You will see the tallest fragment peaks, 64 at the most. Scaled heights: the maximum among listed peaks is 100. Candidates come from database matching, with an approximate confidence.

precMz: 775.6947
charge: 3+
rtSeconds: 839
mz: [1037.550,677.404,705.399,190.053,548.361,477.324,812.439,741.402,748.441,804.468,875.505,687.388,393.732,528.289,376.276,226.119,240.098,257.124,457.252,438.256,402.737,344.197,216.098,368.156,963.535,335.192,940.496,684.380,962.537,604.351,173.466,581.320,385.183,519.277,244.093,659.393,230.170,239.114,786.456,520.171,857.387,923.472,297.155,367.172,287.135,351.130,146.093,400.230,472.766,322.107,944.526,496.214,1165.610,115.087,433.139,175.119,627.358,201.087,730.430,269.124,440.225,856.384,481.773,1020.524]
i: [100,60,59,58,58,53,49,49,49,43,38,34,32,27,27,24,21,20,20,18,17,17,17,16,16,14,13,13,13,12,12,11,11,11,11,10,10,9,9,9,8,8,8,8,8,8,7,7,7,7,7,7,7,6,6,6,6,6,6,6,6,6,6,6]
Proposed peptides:
  (ac)-M(ox)DQSQQQQQQPQAGGVAGPAGR - 0.99
Modified residues: acetylation on the N-terminus and oxidation on M1
Molecular formula: C92H149N33O36S
Explained intensity: 37%
Cleavages seen: 14 of 21
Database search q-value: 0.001
Explained peaks: 175.12 y1; 190.05 b1; 226.12 AGP internal; 257.12 QAG internal; 297.16 PQA internal; 385.18 QQQ internal; 400.23 y4; 433.14 b3; 440.23 y5-NH3; 457.25 y5; 519.28 y12^2+; 520.17 b4; 528.29 y6; 627.36 y7; 684.38 y8; 741.40 y9; 812.44 y10; 923.47 y11-NH3; 940.50 y11; 1020.52 y12-NH3; 1037.55 y12; 1165.61 y13

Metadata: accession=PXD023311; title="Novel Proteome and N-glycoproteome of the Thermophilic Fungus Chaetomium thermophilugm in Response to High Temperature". Sample: Thermochaetoides thermophila. Proteins were cut into peptides with trypsin. Fragmentation was carried out by HCD, with Q Exactive Plus as the instrument.